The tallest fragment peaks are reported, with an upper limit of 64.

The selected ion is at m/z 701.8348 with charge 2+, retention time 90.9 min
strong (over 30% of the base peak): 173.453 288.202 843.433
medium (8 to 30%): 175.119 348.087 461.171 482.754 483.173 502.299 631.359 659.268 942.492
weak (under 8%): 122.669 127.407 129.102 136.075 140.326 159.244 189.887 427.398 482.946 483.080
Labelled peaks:
175.119 → y1 +R
631.359 → y6
843.433 → y8 +PD
942.492 → y9 +V
348.087 → b3 +GC[Carboxymethyl]E
461.171 → b4 +I
Top candidate: GC[Carboxymethyl]EIVPDVNVSGR
Chance of being right: 90%
Alternative assignments: none close
Modifications: carboxymethylation on C2; Theoretical neutral mass: 1401.6558 Da; Mass error: -0.6 ppm; Share of listed intensity explained: 28%; Cleavages seen: 5 of 12; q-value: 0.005; Protein's organism: Mus musculus; Precursor neutral mass: 1401.655 Da

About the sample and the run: Sample species: Mus musculus. The proteins had been digested by trypsin. The mass spectrometer was Orbitrap Fusion.